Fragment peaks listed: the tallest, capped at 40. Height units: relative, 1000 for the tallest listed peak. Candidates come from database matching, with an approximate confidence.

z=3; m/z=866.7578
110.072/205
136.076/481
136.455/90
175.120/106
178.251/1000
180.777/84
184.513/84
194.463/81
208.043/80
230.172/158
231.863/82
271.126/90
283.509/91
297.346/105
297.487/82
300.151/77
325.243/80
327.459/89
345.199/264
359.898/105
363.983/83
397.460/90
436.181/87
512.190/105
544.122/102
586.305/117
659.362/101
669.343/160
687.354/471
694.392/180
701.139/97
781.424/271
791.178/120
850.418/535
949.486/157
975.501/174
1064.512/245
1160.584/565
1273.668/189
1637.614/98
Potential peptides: {"(+229.16)-DPSGTYVDC(+57.02)TLGGAGHSGYVLSR": "99%"}
Formula: C108[13C]4H173N30[15N]O38S
Theoretical neutral mass: 2597.2383 Da
Explained intensity: 59%
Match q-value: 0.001
Protein match: Ribosomal RNA small subunit methyltransferase H (rsmH, B8FT64)
Residues: 20-42
Taxon: Desulfitobacterium hafniense
Residues whose order the peaks leave open: P2-G4, C9-T10, G12-A14, G15-H16, G18-S22
Marked peaks:
110.072/205 [immonium H]
136.076/481 [immonium Y]
136.455/90 [?]
175.120/106 [y1]
178.251/1000 [?]
180.777/84 [?]
184.513/84 [?]
194.463/81 [?]
208.043/80 [?]
230.172/158 [tag ion]
231.863/82 [?]
271.126/90 [?]
283.509/91 [?]
297.346/105 [?]
297.487/82 [?]
300.151/77 [?]
325.243/80 [?]
327.459/89 [?]
345.199/264 [b1]
359.898/105 [?]
363.983/83 [?]
397.460/90 [?]
436.181/87 [?]
512.190/105 [?]
544.122/102 [?]
586.305/117 [b4]
659.362/101 [a5]
669.343/160 [b5-H2O]
687.354/471 [b5]
694.392/180 [y6]
701.139/97 [?]
781.424/271 [y7]
791.178/120 [?]
850.418/535 [b6]
949.486/157 [b7]
975.501/174 [y9]
1064.512/245 [b8]
1160.584/565 [y12]
1273.668/189 [y13]
1637.614/98 [?]

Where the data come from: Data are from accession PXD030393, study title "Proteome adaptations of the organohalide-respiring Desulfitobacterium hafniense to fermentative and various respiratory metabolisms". Species: Desulfitobacterium hafniense DCB-2. Conditions of this sample: strain: DCB-2; material: cells; extract: OFF-Gel peptide fraction; fraction: 04. The proteins were cleaved with trypsin. The peptide ions were fragmented by HCD; the mass spectrometer was Orbitrap Fusion Lumos.